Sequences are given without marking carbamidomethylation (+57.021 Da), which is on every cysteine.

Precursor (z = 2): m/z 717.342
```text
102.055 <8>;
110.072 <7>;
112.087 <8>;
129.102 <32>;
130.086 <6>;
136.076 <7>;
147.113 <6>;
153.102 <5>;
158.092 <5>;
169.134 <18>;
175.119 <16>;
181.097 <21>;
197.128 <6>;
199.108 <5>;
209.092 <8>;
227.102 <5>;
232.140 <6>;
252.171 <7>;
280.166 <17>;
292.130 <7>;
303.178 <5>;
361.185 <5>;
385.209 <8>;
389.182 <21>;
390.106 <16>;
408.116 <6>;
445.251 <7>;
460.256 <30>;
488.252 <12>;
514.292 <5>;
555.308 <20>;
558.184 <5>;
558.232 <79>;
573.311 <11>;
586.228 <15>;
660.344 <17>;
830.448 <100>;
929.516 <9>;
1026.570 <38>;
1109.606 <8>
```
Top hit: EPT[+79.9663]PVLGSGAAAAGR, 0.99
Mods: phosphorylation on T3; Formula: C57H97N18O23P; Calculated monoisotopic mass: 1432.6712 Da; Matched intensity: 55%; Protein: Lamina-associated polypeptide 2, isoform alpha (TMPO, P42166); Protein positions: 72-86; Precursor neutral mass: 1432.669 Da; Order not shown by the fragments: E1-P2, L6-G7, G9-A10
Identified fragments:
```text
102.055 <8> (a1);
110.072 <7> (unassigned);
112.087 <8> (imm R-NH3);
129.102 <32> (unassigned);
130.086 <6> (unassigned);
136.076 <7> (unassigned);
147.113 <6> (unassigned);
153.102 <5> (unassigned);
158.092 <5> (y1-NH3);
169.134 <18> (int. PV-CO);
175.119 <16> (y1);
181.097 <21> (unassigned);
197.128 <6> (int. PV);
199.108 <5> (a2);
209.092 <8> (b2-H2O);
227.102 <5> (b2);
232.140 <6> (y2);
252.171 <7> (unassigned);
280.166 <17> (unassigned);
292.130 <7> (unassigned);
303.178 <5> (y3);
361.185 <5> (unassigned);
385.209 <8> (unassigned);
389.182 <21> (unassigned);
390.106 <16> (b3-H2O);
408.116 <6> (b3);
445.251 <7> (y5);
460.256 <30> (unassigned);
488.252 <12> (unassigned);
514.292 <5> (unassigned);
555.308 <20> (y13-H3PO4^2);
558.184 <5> (unassigned);
558.232 <79> (unassigned);
573.311 <11> (y7);
586.228 <15> (b5-H2O);
660.344 <17> (y8);
830.448 <100> (y10);
929.516 <9> (y11);
1026.570 <38> (y12);
1109.606 <8> (y13-H3PO4)
```

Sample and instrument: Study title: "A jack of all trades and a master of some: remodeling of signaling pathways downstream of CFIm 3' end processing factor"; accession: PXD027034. The sample was obtained from Homo sapiens. Sample details: material: cultured cells (cell line). Instrument for these spectra: Q Exactive HF.